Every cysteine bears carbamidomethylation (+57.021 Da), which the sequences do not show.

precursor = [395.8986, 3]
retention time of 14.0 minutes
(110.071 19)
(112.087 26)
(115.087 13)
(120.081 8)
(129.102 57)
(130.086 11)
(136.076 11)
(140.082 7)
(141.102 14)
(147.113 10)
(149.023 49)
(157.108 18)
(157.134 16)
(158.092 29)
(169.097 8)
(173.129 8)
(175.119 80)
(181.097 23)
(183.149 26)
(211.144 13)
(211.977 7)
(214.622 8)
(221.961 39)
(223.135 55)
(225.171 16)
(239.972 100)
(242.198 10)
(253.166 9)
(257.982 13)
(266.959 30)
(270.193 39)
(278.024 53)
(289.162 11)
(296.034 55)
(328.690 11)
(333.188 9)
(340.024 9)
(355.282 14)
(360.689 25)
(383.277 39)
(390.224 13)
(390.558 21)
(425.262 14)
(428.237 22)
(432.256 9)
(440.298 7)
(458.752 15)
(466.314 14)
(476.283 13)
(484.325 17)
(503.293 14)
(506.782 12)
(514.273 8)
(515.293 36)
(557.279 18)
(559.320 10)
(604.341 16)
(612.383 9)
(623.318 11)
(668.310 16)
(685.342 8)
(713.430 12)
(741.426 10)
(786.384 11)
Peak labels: 112.087 -> imm R-NH3 | 157.108 -> y1-H2O | 158.092 -> y1-NH3 | 175.119 -> y1 | 214.622 -> y3-NH3(2+) | 223.135 -> y3(2+) | 242.198 -> a2 | 253.166 -> b2-NH3 | 270.193 -> b2 | 355.282 -> a3 | 383.277 -> b3 | 390.224 -> precursor-NH3(3+) | 428.237 -> b7(2+) | 458.752 -> y7(2+) | 466.314 -> b4-H2O | 484.325 -> b4 | 506.782 -> y8-NH3(2+) | 515.293 -> y8(2+) | 557.279 -> y4-NH3 | 612.383 -> b5 | 685.342 -> y5-NH3 | 713.430 -> a6 | 741.426 -> b6 | 786.384 -> y6-NH3
Best match: RLLTQENRR, high
Mods: none; Matched intensity: 39%; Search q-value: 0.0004; Source protein: Glycogen debranching enzyme (AGL, P35573); Position in protein: 315-323; Protein's organism: Homo sapiens; Measured neutral mass: 1184.674 Da; Residues the ladder does not order: none

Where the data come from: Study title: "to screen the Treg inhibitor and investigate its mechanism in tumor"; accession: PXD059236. The sample was sourced from Homo sapiens. Conditions of this sample: strain: HEK293T expressing RUNX1-Clu-Myc; genotype: overexpression of RUNX1-Clu-Myc; treatment: MG132 then Lanatoside C; dose: MG132 5 µM; time: MG132 1 h, then Lanatoside C 6 h. Digestion enzyme: trypsin. The measurements used Orbitrap Fusion Lumos as the mass spectrometer and HCD for fragmentation.